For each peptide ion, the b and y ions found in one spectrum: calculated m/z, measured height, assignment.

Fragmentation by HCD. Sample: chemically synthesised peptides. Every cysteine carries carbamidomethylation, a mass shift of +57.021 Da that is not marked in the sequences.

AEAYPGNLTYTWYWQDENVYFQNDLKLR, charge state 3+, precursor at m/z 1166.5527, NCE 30
1653.823; 5 = y13 | 1538.796; 5 = y12 | 1532.235; 6 = y24++ | 1341.635; 4 = y20++ | 1295.711; 6 = y10 | 1291.111; 2 = y19++ | 1209.579; 3 = y18++ | 1196.642; 31 = y9 | 1159.055; 3 = y17++ | 1066.016; 9 = y16++ |
1033.579; 25 = y8 | 984.484; 5 = y15++ | 917.436; 2 = b9 | 891.444; 2 = y14++ | 886.510; 17 = y7 | 827.415; 2 = y13++ | 758.452; 9 = y6 | 644.409; 5 = y5 | 598.825; 2 = y9++ | 529.382; 18 = y4 |
517.293; 2 = y8++ | 435.187; 6 = b4 | 416.298; 9 = y3 | 288.203; 9 = y2 | 272.124; 100 = b3 | 201.087; 95 = b2 | 175.119; 10 = y1

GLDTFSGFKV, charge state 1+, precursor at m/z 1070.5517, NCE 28
1013.530; 3 = y9 | 953.473; 30 = b9 | 900.446; 30 = y8 | 825.378; 69 = b8 | 785.419; 87 = y7 | 684.372; 41 = y6 | 678.309; 37 = b7 | 621.288; 16 = b6 | 537.303; 100 = y5 | 534.256; 18 = b5 |
450.271; 65 = y4 | 393.250; 25 = y3 | 387.187; 26 = b4 | 286.140; 9 = b3 | 246.181; 39 = y2 | 171.113; 6 = b2

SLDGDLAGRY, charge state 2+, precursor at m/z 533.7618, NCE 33
866.400; 100 = y8 | 751.373; 45 = y7 | 694.352; 9 = y6 | 579.325; 38 = y5 | 488.199; 3 = b5 | 466.241; 33 = y4 | 395.204; 18 = y3 | 373.172; 2 = b4 | 338.182; 1 = y2 | 316.150; 9 = b3 |
201.123; 36 = b2 | 182.081; 2 = y1

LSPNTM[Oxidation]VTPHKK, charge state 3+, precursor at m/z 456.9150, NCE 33
1071.562; 11 = y9 | 957.519; 23 = y8 | 856.471; 13 = y7 | 709.436; 21 = y6 | 660.302; 6 = b6 | 628.327; 28 = y11++ | 610.367; 24 = y5 | 584.811; 100 = y10++ | 536.284; 24 = y9++ | 509.319; 87 = y4 |
479.263; 12 = y8++ | 428.739; 3 = y7++ | 412.267; 19 = y3 | 305.687; 2 = y5++ | 275.208; 31 = y2 | 255.163; 12 = y4++ | 201.123; 66 = b2 | 147.113; 24 = y1

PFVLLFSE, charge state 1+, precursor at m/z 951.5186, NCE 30
717.433; 4 = b6 | 570.365; 17 = b5 | 457.281; 54 = b4 | 382.161; 4 = y3 | 344.197; 100 = b3 | 245.128; 65 = b2 | 235.092; 3 = y2

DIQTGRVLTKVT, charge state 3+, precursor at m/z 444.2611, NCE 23
551.833; 100 = y10++ | 487.803; 29 = y9++ | 448.277; 2 = y4 | 437.279; 7 = y8++ | 357.177; 3 = b3 | 229.118; 15 = b2 | 219.134; 2 = y2 | 120.066; 8 = y1

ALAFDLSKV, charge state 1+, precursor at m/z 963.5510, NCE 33
779.430; 13 = y7 | 708.393; 24 = y6 | 631.345; 18 = b6 | 561.324; 25 = y5 | 518.261; 75 = b5 | 446.297; 27 = y4 | 403.234; 10 = b4 | 333.213; 44 = y3 | 256.166; 91 = b3 | 246.181; 50 = y2 |
185.128; 100 = b2

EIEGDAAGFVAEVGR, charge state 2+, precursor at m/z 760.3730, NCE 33
1277.612; 32 = y13 | 1148.569; 42 = y12 | 1091.548; 14 = y11 | 976.521; 43 = y10 | 905.484; 65 = y9 | 834.447; 100 = y8 | 777.425; 19 = y7 | 686.299; 1 = b7 | 630.357; 34 = y6 | 615.262; 3 = b6 |
544.225; 3 = b5 | 531.289; 38 = y5 | 460.251; 15 = y4 | 429.198; 1 = b4 | 372.177; 4 = b3 | 331.209; 27 = y3 | 243.134; 26 = b2 | 232.140; 20 = y2 | 175.119; 9 = y1

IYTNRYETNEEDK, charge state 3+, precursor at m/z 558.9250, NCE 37
1027.422; 7 = y8 | 864.358; 7 = y7 | 781.342; 67 = y12++ | 735.316; 20 = y6 | 699.810; 98 = y11++ | 649.286; 11 = y10++ | 634.268; 13 = y5 | 592.265; 4 = y9++ | 520.225; 13 = y4 | 391.182; 19 = y3 |
277.155; 15 = b2 | 262.140; 100 = y2 | 147.113; 61 = y1